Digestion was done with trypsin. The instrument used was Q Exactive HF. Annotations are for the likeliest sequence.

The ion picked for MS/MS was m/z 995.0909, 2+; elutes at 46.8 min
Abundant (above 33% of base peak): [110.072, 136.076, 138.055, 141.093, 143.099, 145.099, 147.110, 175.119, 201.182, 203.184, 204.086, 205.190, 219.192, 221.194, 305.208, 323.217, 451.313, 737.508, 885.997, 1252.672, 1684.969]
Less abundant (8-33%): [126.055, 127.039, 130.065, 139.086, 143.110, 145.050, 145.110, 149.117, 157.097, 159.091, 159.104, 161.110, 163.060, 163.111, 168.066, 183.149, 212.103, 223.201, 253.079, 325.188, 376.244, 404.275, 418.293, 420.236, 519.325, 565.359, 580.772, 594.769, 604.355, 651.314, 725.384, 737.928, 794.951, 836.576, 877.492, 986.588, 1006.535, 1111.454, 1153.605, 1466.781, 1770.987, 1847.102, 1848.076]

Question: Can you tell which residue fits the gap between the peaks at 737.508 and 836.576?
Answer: The gap equals 99.068 and corresponds to valine (V), which has a residue mass of 99.068.

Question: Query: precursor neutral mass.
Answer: Using (m/z − 1.00728) × 2, the mass is 1988.167 Da.

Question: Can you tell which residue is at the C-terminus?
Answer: Arginine, symbol R.

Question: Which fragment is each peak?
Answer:
y1 +R 175.12
y7 877.49
y8 +E 1006.54
y9 +F 1153.61
y10 +V 1252.67
b1 +[iTRAQ8plex]-K[iTRAQ8plex] 737.51
b2 +V 836.58
b7++ 737.93
b8++ +N 794.95
b9-NH3 1684.97
prec-NH3++ 986.59
imm. Y 136.08

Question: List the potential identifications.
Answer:
1. [iTRAQ8plex]-K[iTRAQ8plex]VFEQYANILR (firm)

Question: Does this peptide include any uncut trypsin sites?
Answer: Count: 1. Location: after K1.

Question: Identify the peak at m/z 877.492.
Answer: m/z 877.492: y7, the last 7 residues (QYANILR), charge 1+.

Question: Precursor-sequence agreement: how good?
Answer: The calculated m/z is 995.0907, so the error is +0.2 ppm.

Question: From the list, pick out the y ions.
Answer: y1, y7, y8, y9 and y10.